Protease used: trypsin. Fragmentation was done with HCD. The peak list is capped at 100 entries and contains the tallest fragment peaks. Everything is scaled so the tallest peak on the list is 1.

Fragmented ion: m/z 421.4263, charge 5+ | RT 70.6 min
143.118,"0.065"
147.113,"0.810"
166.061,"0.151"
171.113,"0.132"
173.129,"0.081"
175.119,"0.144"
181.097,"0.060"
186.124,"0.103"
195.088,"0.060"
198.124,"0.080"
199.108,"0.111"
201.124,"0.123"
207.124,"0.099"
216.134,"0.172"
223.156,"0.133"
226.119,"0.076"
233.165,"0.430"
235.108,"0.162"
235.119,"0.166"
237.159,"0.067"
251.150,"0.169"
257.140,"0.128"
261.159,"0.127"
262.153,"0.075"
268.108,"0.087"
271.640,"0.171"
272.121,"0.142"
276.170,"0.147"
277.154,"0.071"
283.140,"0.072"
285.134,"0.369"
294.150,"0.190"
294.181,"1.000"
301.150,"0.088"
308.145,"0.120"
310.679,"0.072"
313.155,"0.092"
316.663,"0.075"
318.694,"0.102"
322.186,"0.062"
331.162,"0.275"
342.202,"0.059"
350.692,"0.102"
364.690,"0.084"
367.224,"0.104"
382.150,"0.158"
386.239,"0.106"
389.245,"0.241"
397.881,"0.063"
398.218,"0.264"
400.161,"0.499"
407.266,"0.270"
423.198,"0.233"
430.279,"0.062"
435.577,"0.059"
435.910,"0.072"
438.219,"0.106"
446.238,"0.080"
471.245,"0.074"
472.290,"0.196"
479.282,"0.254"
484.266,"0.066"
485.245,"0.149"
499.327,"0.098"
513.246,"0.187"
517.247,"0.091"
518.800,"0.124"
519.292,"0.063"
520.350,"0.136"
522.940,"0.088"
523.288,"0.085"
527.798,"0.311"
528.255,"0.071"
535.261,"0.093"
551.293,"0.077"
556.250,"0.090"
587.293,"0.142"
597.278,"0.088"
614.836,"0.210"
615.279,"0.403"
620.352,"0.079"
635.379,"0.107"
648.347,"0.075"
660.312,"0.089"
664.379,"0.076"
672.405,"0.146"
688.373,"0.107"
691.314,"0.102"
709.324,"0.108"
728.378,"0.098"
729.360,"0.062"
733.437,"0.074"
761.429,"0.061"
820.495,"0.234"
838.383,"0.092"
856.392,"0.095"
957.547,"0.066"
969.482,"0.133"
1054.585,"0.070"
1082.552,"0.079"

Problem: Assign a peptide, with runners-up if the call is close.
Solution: SKDFHLFSSPHGKDLLFK (99%)

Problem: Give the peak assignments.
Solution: 147.113 y1+, 294.181 y2+, 407.266 y3+, 520.350 y4+, 635.379 y5+, 820.495 y7+, 957.547 y8+, 479.282 y8++, 1054.585 y9+, 527.798 y9++, 614.836 y11++, 688.373 y12++, 216.134 b2+, 331.162 b3+, 615.279 b5+, 308.145 b5++, 728.378 b6+, 364.690 b6++, 438.219 b7++, 276.170 y2-H2O+, 277.154 y2-NH3+, 518.800 y9-H2O++, 519.292 y9-NH3++, 198.124 b2-H2O+, 199.108 b2-NH3+, 313.155 b3-H2O+, 597.278 b5-H2O+, 587.293 a5+, 301.150 int. GKD, 342.202 int. DLL, 398.218 int. FHL, 400.161 int. DFH, 513.246 int. DFHL, 528.255 int. KDFH, 535.261 int. PHGKD, 648.347 int. PHGKDL

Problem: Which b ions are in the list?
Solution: b2, b3, b5, b6 and b7.

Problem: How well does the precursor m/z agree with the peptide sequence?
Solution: Referenced to the computed m/z of 421.4263, the error is +0.1 ppm.